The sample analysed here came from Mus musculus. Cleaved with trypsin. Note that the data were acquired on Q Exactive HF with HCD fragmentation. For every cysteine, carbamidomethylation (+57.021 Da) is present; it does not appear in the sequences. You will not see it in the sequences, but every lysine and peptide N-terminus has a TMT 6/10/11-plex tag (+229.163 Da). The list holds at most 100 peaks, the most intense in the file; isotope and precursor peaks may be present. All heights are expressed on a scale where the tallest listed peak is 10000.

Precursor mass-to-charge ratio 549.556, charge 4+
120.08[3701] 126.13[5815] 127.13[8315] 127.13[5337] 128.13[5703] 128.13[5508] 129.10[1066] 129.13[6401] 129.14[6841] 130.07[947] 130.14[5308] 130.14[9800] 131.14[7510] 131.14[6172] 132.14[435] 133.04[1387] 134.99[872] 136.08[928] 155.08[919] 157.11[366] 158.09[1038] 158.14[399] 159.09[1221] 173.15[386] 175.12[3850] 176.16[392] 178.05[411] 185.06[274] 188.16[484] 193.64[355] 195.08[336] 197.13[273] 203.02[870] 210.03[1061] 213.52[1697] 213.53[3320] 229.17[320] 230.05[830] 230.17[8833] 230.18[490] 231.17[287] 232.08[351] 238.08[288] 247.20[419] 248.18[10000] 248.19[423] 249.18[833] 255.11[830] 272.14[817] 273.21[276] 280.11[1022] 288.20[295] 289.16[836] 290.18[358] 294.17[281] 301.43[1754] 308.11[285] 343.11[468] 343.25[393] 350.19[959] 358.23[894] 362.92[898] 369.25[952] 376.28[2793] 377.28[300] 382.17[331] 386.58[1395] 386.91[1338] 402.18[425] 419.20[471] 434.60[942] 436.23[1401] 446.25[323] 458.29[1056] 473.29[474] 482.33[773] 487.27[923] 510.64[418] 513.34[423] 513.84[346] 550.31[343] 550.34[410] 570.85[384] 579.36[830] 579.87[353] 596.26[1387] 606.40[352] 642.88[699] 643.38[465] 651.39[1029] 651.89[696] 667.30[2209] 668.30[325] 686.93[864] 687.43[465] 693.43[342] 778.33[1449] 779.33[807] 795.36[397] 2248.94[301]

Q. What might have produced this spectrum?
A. RLWKDSGVQACFNR (confidence 0.99)

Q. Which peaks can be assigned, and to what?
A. y1 = 175.12 | y2 = 289.16 | y3 = 436.23 | y4 = 596.26 | y5 = 667.30 | y6 = 795.36 | b1++ = 193.64 | b5++ = 579.36 | b5+++ = 386.58 | b7++ = 651.39 | b7+++ = 434.60 | y1-H2O = 157.11 | y1-NH3 = 158.09 | y2-NH3 = 272.14 | y3-NH3 = 419.20 | y6-NH3 = 778.33 | b2-NH3 = 482.33 | b4-NH3++ = 513.34 | b5-NH3++ = 570.85 | b7-NH3++ = 642.88 | F immonium = 120.08 | C(cam) immonium = 133.04 | W immonium = 159.09 | tag ion = 230.17 | tag reporter = 126.13 | tag reporter = 127.13 | tag reporter = 127.13 | tag reporter = 128.13 | tag reporter = 128.13 | tag reporter = 129.13 | tag reporter = 129.14 | tag reporter = 130.14 | tag reporter = 130.14 | tag reporter = 131.14 | tag reporter = 131.14 | tag reporter iso1 = 132.14 | tag ion iso1 = 231.17 | b5+++ iso1 = 386.91 | b4-NH3++ iso1 = 513.84 | b5++ iso1 = 579.87 | b7-NH3++ iso1 = 643.38 | b7++ iso1 = 651.89 | y5 iso1 = 668.30 | y6-NH3 iso1 = 779.33